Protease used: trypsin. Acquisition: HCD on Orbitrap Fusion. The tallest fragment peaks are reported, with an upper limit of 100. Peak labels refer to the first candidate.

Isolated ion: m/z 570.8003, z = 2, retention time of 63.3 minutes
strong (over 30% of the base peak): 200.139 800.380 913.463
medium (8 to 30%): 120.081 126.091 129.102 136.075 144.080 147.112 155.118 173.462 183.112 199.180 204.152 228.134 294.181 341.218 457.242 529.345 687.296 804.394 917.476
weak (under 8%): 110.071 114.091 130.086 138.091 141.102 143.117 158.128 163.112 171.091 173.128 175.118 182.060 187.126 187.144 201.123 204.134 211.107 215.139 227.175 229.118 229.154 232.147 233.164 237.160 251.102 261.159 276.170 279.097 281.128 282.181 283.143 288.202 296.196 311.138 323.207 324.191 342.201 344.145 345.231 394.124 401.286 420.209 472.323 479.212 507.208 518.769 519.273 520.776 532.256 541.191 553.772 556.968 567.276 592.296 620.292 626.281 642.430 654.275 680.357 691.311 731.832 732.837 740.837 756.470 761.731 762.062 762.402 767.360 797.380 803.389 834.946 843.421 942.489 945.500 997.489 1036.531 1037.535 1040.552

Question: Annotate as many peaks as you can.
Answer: 147.112: y1; 294.181: y2; 457.242: y3; 687.296: y5; 800.380: y6; 913.463: y7; 228.134: b2; 341.218: b3; 129.102: y1-H2O; 130.086: y1-NH3; 276.170: y2-H2O; 211.107: b2-NH3; 323.207: b3-H2O; 324.191: b3-NH3; 200.139: a2; 199.180: int LL-CO; 201.123: int LD-CO; 227.175: int LL; 229.118: int LD; 251.102: int DY-CO; 279.097: int DY; 283.143: int YF-CO; 311.138: int YF; 342.201: int LLD; 344.145: int LDD; 394.124: int DDY; 507.208: int LDDY; 541.191: int DDYF; 120.081: imm F; 136.075: imm Y

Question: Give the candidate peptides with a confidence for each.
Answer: NLLLDDYFK (confidence 0.99)